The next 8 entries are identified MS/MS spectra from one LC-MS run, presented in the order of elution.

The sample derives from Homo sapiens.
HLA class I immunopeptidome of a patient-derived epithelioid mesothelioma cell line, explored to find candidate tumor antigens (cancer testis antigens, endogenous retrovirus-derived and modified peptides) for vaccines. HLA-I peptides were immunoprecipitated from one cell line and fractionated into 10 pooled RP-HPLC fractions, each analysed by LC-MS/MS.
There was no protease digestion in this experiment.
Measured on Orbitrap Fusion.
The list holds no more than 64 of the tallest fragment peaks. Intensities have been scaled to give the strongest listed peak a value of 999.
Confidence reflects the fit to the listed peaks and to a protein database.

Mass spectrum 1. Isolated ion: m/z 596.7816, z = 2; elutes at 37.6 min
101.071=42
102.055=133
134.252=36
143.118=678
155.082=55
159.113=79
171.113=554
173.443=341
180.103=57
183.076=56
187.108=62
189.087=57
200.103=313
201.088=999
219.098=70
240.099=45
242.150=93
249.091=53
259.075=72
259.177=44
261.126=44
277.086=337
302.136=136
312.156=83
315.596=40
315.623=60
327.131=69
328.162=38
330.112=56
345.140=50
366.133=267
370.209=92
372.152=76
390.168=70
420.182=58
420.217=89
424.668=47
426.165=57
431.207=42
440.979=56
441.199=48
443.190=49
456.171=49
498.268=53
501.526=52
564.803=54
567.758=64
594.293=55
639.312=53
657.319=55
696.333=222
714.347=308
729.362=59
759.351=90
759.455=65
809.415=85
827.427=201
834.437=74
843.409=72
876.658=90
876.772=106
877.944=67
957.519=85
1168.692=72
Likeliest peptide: AVAQQDTLM(+15.99)EA
Confidence: 0.99
Ion assignments:
101.071=42 [Imm-Q]
102.055=133 [Imm-E]
134.252=36 [?]
143.118=678 [a2]
155.082=55 [?]
159.113=79 [?]
171.113=554 [b2]
173.443=341 [?]
180.103=57 [?]
183.076=56 [?]
187.108=62 [?]
189.087=57 [?]
200.103=313 [int. AQ]
201.088=999 [y2-H2O]
219.098=70 [y2]
240.099=45 [?]
242.150=93 [b3]
249.091=53 [int. M(+15.99)E-CO]
259.075=72 [int. M(+15.99)E-H2O]
259.177=44 [?]
261.126=44 [int. LM(+15.99)]
277.086=337 [int. M(+15.99)E]
302.136=136 [y3-CH4SO]
312.156=83 [?]
315.596=40 [?]
315.623=60 [?]
327.131=69 [int. QDT-H2O]
328.162=38 [int. AQQ]
330.112=56 [?]
345.140=50 [int. QDT]
366.133=267 [y3]
370.209=92 [b4]
372.152=76 [int. QQD]
390.168=70 [int. LM(+15.99)E]
420.182=58 [?]
420.217=89 [?]
424.668=47 [?]
426.165=57 [?]
431.207=42 [?]
440.979=56 [?]
441.199=48 [?]
443.190=49 [int. AQQD]
456.171=49 [?]
498.268=53 [b5]
501.526=52 [?]
564.803=54 [?]
567.758=64 [?]
594.293=55 [?]
639.312=53 [?]
657.319=55 [?]
696.333=222 [b7-H2O]
714.347=308 [b7]
729.362=59 [?]
759.351=90 [y7-CH4SO]
759.455=65 [?]
809.415=85 [b8-H2O]
827.427=201 [b8]
834.437=74 [?]
843.409=72 [?]
876.658=90 [?]
876.772=106 [?]
877.944=67 [?]
957.519=85 [?]
1168.692=72 [?]

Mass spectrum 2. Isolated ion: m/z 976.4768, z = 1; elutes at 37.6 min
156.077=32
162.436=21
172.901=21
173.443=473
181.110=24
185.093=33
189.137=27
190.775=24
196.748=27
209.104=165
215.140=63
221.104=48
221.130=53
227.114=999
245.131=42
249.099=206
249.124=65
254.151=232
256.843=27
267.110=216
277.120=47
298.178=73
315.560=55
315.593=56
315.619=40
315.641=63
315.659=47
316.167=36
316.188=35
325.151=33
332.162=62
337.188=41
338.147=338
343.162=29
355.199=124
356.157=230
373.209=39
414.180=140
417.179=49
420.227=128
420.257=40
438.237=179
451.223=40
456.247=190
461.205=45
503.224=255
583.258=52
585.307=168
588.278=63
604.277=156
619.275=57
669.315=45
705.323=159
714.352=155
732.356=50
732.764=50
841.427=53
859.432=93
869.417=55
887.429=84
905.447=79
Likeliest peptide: GTITTFEHA
Confidence: 0.99
Ion assignments:
156.077=32 [?]
162.436=21 [?]
172.901=21 [?]
173.443=473 [?]
181.110=24 [?]
185.093=33 [?]
189.137=27 [?]
190.775=24 [?]
196.748=27 [?]
209.104=165 [y2-H2O]
215.140=63 [?]
221.104=48 [?]
221.130=53 [?]
227.114=999 [y2]
245.131=42 [?]
249.099=206 [?]
249.124=65 [?]
254.151=232 [?]
256.843=27 [?]
267.110=216 [?]
277.120=47 [?]
298.178=73 [int. TIT-H2O]
315.560=55 [?]
315.593=56 [?]
315.619=40 [?]
315.641=63 [?]
315.659=47 [?]
316.167=36 [?]
316.188=35 [int. TIT]
325.151=33 [?]
332.162=62 [?]
337.188=41 [?]
338.147=338 [y3-H2O]
343.162=29 [?]
355.199=124 [b4-H2O]
356.157=230 [y3]
373.209=39 [b4]
414.180=140 [int. FEH]
417.179=49 [?]
420.227=128 [?]
420.257=40 [?]
438.237=179 [?]
451.223=40 [?]
456.247=190 [b5-H2O]
461.205=45 [?]
503.224=255 [y4]
583.258=52 [?]
585.307=168 [?]
588.278=63 [?]
604.277=156 [y5]
619.275=57 [?]
669.315=45 [?]
705.323=159 [y6]
714.352=155 [?]
732.356=50 [b7-H2O]
732.764=50 [?]
841.427=53 [?]
859.432=93 [a8]
869.417=55 [b8-H2O]
887.429=84 [b8]
905.447=79 [?]

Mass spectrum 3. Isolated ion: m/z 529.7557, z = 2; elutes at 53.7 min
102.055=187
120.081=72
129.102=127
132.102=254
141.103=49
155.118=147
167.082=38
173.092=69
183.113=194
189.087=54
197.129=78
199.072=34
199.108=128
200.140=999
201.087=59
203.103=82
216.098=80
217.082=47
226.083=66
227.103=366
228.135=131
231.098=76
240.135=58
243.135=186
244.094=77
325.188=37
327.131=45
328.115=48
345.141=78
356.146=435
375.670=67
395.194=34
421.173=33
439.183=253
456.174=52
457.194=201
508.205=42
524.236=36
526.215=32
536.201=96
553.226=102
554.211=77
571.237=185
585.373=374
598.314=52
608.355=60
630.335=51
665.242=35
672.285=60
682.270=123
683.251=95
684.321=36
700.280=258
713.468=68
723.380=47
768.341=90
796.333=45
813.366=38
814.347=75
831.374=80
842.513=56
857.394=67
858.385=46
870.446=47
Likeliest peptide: TEDQPNLEI
Confidence: 0.85
Ion assignments:
102.055=187 [Imm-E]
120.081=72 [?]
129.102=127 [?]
132.102=254 [y1]
141.103=49 [?]
155.118=147 [?]
167.082=38 [?]
173.092=69 [?]
183.113=194 [?]
189.087=54 [?]
197.129=78 [?]
199.072=34 [?]
199.108=128 [?]
200.140=999 [?]
201.087=59 [?]
203.103=82 [a2]
216.098=80 [?]
217.082=47 [?]
226.083=66 [?]
227.103=366 [?]
228.135=131 [?]
231.098=76 [b2]
240.135=58 [?]
243.135=186 [y2-H2O]
244.094=77 [?]
325.188=37 [?]
327.131=45 [?]
328.115=48 [b3-H2O]
345.141=78 [?]
356.146=435 [?]
375.670=67 [?]
395.194=34 [?]
421.173=33 [?]
439.183=253 [?]
456.174=52 [b4-H2O]
457.194=201 [?]
508.205=42 [?]
524.236=36 [?]
526.215=32 [?]
536.201=96 [?]
553.226=102 [b5-H2O]
554.211=77 [b5-NH3]
571.237=185 [b5]
585.373=374 [?]
598.314=52 [?]
608.355=60 [?]
630.335=51 [?]
665.242=35 [?]
672.285=60 [?]
682.270=123 [?]
683.251=95 [?]
684.321=36 [?]
700.280=258 [?]
713.468=68 [?]
723.380=47 [?]
768.341=90 [?]
796.333=45 [?]
813.366=38 [?]
814.347=75 [?]
831.374=80 [?]
842.513=56 [?]
857.394=67 [?]
858.385=46 [?]
870.446=47 [?]

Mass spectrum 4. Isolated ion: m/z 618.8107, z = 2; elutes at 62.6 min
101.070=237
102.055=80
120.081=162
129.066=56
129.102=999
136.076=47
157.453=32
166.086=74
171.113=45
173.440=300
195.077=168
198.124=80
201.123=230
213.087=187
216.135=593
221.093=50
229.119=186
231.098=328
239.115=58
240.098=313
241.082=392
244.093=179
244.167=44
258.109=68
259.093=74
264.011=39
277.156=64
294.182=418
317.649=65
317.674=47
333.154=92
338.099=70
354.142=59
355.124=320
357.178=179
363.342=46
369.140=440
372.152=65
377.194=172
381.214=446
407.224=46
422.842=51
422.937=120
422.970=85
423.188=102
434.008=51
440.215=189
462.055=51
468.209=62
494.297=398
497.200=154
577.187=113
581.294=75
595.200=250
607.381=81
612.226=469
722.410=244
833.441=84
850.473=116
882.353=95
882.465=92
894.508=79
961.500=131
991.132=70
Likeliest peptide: EEQQDILSKF
Confidence: 0.99
Ion assignments:
101.070=237 [Imm-Q]
102.055=80 [a1]
120.081=162 [Imm-F]
129.066=56 [?]
129.102=999 [?]
136.076=47 [?]
157.453=32 [?]
166.086=74 [y1]
171.113=45 [?]
173.440=300 [?]
195.077=168 [?]
198.124=80 [?]
201.123=230 [?]
213.087=187 [?]
216.135=593 [?]
221.093=50 [?]
229.119=186 [?]
231.098=328 [a2]
239.115=58 [?]
240.098=313 [?]
241.082=392 [b2-H2O]
244.093=179 [?]
244.167=44 [?]
258.109=68 [?]
259.093=74 [b2]
264.011=39 [?]
277.156=64 [y2-NH3]
294.182=418 [y2]
317.649=65 [?]
317.674=47 [?]
333.154=92 [?]
338.099=70 [?]
354.142=59 [?]
355.124=320 [?]
357.178=179 [int. QDI]
363.342=46 [?]
369.140=440 [b3-H2O]
372.152=65 [int. QQD]
377.194=172 [?]
381.214=446 [y3]
407.224=46 [?]
422.842=51 [?]
422.937=120 [?]
422.970=85 [?]
423.188=102 [?]
434.008=51 [?]
440.215=189 [?]
462.055=51 [?]
468.209=62 [?]
494.297=398 [y4]
497.200=154 [b4-H2O]
577.187=113 [?]
581.294=75 [?]
595.200=250 [?]
607.381=81 [y5]
612.226=469 [b5-H2O]
722.410=244 [y6]
833.441=84 [y7-NH3]
850.473=116 [y7]
882.353=95 [?]
882.465=92 [?]
894.508=79 [?]
961.500=131 [y8-NH3]
991.132=70 [?]

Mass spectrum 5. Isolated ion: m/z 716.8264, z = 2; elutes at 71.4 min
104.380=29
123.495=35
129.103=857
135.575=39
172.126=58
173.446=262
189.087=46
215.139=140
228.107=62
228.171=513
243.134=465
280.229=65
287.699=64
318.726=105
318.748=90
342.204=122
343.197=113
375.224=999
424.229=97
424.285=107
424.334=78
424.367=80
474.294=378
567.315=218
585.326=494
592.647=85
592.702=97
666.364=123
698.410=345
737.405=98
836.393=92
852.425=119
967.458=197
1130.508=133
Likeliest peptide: STNYDDAMQFLK
Confidence: 0.90
Ion assignments:
104.380=29 [?]
123.495=35 [?]
129.103=857 [y1-H2O]
135.575=39 [?]
172.126=58 [?]
173.446=262 [?]
189.087=46 [b2]
215.139=140 [?]
228.107=62 [?]
228.171=513 [?]
243.134=465 [?]
280.229=65 [?]
287.699=64 [?]
318.726=105 [?]
318.748=90 [?]
342.204=122 [?]
343.197=113 [?]
375.224=999 [?]
424.229=97 [?]
424.285=107 [?]
424.334=78 [?]
424.367=80 [?]
474.294=378 [?]
567.315=218 [?]
585.326=494 [?]
592.647=85 [?]
592.702=97 [?]
666.364=123 [y5]
698.410=345 [?]
737.405=98 [y6]
836.393=92 [?]
852.425=119 [y7]
967.458=197 [y8]
1130.508=133 [y9]

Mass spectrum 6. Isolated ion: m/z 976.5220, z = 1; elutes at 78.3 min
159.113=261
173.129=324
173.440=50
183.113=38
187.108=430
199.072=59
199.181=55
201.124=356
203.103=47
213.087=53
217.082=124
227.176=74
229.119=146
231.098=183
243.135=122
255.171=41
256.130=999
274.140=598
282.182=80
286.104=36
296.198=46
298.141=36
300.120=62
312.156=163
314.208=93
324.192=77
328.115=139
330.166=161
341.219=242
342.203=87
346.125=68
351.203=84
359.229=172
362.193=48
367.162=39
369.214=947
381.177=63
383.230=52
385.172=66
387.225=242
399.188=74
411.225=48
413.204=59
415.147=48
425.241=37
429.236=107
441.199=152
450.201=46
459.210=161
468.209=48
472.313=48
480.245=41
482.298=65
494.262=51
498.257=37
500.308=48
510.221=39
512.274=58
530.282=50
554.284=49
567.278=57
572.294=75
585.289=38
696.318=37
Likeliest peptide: SVSIIDTEL
Confidence: 0.99
Ion assignments:
159.113=261 [a2]
173.129=324 [?]
173.440=50 [?]
183.113=38 [?]
187.108=430 [b2]
199.072=59 [?]
199.181=55 [?]
201.124=356 [?]
203.103=47 [?]
213.087=53 [?]
217.082=124 [?]
227.176=74 [?]
229.119=146 [?]
231.098=183 [?]
243.135=122 [y2-H2O]
255.171=41 [?]
256.130=999 [?]
274.140=598 [b3]
282.182=80 [?]
286.104=36 [?]
296.198=46 [int. SII-H2O]
298.141=36 [?]
300.120=62 [?]
312.156=163 [int. IDT-H2O]
314.208=93 [int. SII]
324.192=77 [?]
328.115=139 [int. DTE-H2O]
330.166=161 [int. IDT]
341.219=242 [?]
342.203=87 [int. IID]
346.125=68 [int. DTE]
351.203=84 [?]
359.229=172 [a4]
362.193=48 [y3]
367.162=39 [?]
369.214=947 [b4-H2O]
381.177=63 [?]
383.230=52 [?]
385.172=66 [?]
387.225=242 [b4]
399.188=74 [?]
411.225=48 [?]
413.204=59 [?]
415.147=48 [?]
425.241=37 [?]
429.236=107 [int. SIID]
441.199=152 [?]
450.201=46 [?]
459.210=161 [y4-H2O]
468.209=48 [?]
472.313=48 [a5]
480.245=41 [?]
482.298=65 [b5-H2O]
494.262=51 [?]
498.257=37 [?]
500.308=48 [b5]
510.221=39 [?]
512.274=58 [?]
530.282=50 [?]
554.284=49 [?]
567.278=57 [?]
572.294=75 [y5-H2O]
585.289=38 [?]
696.318=37 [?]

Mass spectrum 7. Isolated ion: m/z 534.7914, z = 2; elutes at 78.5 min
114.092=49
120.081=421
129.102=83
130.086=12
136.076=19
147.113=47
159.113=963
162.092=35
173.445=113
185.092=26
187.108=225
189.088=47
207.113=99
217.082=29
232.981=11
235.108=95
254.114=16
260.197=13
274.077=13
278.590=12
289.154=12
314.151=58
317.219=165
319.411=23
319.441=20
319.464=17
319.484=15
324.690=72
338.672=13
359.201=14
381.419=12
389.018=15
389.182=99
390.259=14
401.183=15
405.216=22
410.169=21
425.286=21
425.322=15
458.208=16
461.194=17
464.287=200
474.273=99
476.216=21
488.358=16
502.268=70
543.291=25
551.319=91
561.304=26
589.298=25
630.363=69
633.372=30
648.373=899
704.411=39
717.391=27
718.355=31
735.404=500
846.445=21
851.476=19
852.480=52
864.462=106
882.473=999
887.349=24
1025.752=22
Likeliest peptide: SVFSPSFGLK
Confidence: 0.99
Ion assignments:
114.092=49 [?]
120.081=421 [Imm-F]
129.102=83 [y1-H2O]
130.086=12 [y1-NH3]
136.076=19 [?]
147.113=47 [y1]
159.113=963 [a2]
162.092=35 [?]
173.445=113 [?]
185.092=26 [int. SP]
187.108=225 [b2]
189.088=47 [?]
207.113=99 [int. FS-CO]
217.082=29 [?]
232.981=11 [?]
235.108=95 [int. FS]
254.114=16 [?]
260.197=13 [y2]
274.077=13 [?]
278.590=12 [?]
289.154=12 [?]
314.151=58 [?]
317.219=165 [y3]
319.411=23 [?]
319.441=20 [?]
319.464=17 [?]
319.484=15 [?]
324.690=72 [y6^2+]
338.672=13 [?]
359.201=14 [y7-H2O^2+]
381.419=12 [?]
389.018=15 [?]
389.182=99 [int. PSFG]
390.259=14 [?]
401.183=15 [?]
405.216=22 [int. SFGL]
410.169=21 [?]
425.286=21 [?]
425.322=15 [?]
458.208=16 [?]
461.194=17 [?]
464.287=200 [y4]
474.273=99 [?]
476.216=21 [?]
488.358=16 [?]
502.268=70 [int. PSFGL]
543.291=25 [?]
551.319=91 [y5]
561.304=26 [?]
589.298=25 [?]
630.363=69 [y6-H2O]
633.372=30 [?]
648.373=899 [y6]
704.411=39 [?]
717.391=27 [y7-H2O]
718.355=31 [?]
735.404=500 [y7]
846.445=21 [?]
851.476=19 [?]
852.480=52 [?]
864.462=106 [y8-H2O]
882.473=999 [y8]
887.349=24 [?]
1025.752=22 [?]

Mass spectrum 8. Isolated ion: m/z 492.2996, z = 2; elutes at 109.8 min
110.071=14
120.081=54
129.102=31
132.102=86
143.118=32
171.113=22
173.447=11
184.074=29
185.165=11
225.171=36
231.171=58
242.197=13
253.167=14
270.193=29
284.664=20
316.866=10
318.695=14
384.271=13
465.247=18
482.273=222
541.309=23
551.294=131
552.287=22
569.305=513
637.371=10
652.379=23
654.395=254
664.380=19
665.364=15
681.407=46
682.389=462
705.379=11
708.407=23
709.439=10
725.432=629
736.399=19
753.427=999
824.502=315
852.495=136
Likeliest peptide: RIPDSIAVI
Confidence: 0.99
Ion assignments:
110.071=14 [?]
120.081=54 [?]
129.102=31 [?]
132.102=86 [y1]
143.118=32 [int. AV-CO]
171.113=22 [int. AV]
173.447=11 [?]
184.074=29 [?]
185.165=11 [?]
225.171=36 [?]
231.171=58 [y2]
242.197=13 [a2]
253.167=14 [b2-NH3]
270.193=29 [b2]
284.664=20 [?]
316.866=10 [?]
318.695=14 [?]
384.271=13 [?]
465.247=18 [b4-NH3]
482.273=222 [b4]
541.309=23 [a5]
551.294=131 [b5-H2O]
552.287=22 [?]
569.305=513 [b5]
637.371=10 [?]
652.379=23 [?]
654.395=254 [a6]
664.380=19 [b6-H2O]
665.364=15 [b6-NH3]
681.407=46 [?]
682.389=462 [b6]
705.379=11 [?]
708.407=23 [?]
709.439=10 [?]
725.432=629 [a7]
736.399=19 [b7-NH3]
753.427=999 [b7]
824.502=315 [a8]
852.495=136 [b8]